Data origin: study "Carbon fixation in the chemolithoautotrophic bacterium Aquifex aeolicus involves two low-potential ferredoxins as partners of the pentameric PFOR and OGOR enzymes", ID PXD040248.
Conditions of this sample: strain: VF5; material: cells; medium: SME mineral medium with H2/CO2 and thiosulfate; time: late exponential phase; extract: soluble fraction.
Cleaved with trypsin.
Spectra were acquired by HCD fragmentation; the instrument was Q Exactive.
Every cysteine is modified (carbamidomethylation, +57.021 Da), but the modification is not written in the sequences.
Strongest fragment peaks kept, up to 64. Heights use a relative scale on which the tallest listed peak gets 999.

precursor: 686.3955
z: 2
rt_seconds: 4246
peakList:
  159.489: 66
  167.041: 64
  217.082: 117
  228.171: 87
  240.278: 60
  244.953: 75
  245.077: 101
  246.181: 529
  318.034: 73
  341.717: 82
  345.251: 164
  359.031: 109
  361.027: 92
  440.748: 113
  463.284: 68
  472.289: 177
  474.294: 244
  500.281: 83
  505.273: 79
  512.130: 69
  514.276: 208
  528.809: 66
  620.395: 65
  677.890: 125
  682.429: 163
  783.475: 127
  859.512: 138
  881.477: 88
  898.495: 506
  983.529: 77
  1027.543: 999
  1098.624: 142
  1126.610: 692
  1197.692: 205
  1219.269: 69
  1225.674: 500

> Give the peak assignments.
internal-TD (217.082), y(2)-H2O (228.171), internal-DE (245.077), y(2) (246.181), b(6)++ (341.717), y(3) (345.251), b(8)-H2O++ (440.748), b(4) (472.289), y(4) (474.294), b(9)-H2O++ (505.273), b(9)++ (514.276), precursor-NH3++ (677.890), b(6) (682.429), b(7) (783.475), b(8)-NH3 (881.477), b(8) (898.495), b(9) (1027.543), a(10) (1098.624), b(10) (1126.610), a(11) (1197.692), b(11) (1225.674)

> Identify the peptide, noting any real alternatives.
* RITTPLTDEVVK [0.99]

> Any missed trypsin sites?
The sequence shows 1: after R1.

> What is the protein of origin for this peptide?
C-terminal fumarate hydratase, class I (fumX, O67590), residues 4 to 15.

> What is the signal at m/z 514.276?
The ion b(9)++ accounts for m/z 514.276: the first 9 residues (RITTPLTDE), charge 2+.